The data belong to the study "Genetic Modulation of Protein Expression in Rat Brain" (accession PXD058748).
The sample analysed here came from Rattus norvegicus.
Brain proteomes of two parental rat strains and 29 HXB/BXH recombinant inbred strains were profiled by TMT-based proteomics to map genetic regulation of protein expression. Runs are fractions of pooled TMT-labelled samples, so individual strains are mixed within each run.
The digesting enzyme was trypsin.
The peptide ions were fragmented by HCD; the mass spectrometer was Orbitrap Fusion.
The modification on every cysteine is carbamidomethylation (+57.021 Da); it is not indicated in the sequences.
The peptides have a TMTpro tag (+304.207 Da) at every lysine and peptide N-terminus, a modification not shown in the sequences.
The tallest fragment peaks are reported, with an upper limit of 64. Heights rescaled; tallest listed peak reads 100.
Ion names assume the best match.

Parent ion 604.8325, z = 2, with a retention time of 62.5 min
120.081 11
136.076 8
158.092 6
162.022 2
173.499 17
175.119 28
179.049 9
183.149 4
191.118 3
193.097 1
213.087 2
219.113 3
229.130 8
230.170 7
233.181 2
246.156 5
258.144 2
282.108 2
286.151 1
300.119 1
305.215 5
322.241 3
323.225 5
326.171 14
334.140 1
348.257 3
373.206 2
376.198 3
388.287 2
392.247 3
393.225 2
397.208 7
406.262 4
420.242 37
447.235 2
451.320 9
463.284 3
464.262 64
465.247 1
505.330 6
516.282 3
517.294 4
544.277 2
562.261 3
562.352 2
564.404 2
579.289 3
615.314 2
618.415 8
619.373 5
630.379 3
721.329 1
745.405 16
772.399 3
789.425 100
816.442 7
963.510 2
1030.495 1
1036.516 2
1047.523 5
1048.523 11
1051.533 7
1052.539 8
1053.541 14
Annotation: y1 +R = 175.119, y2 +A = 246.156, y3 +F = 393.225, y4 +A = 464.262, y5 +D = 579.289, y7 +PL = 789.425, b1 +D = 420.242, b2 +P = 517.294, b3 +L = 630.379, b4 +D = 745.405, b5 +A = 816.442, b6 +F = 963.510, y1-NH3 = 158.092, y2-NH3 = 229.130, y3-NH3 = 376.198, y4-NH3 = 447.235, y5-NH3 = 562.261, y7-NH3 = 772.399, a1 = 392.247, internal AF-CO = 191.118, internal AF = 219.113, internal PLD = 326.171, internal DAF = 334.140, internal PLDA = 397.208, internal PLDAF = 544.277, internal PLDAFA = 615.314, imm. F = 120.081, cleaved tag = 305.215
Proposed sequence: DPLDAFAR
Match probability: 0.99
Also possible: -
Theoretical neutral mass: 1207.6522 Da | Explained intensity: 68% | Bond coverage: 7 of 7 | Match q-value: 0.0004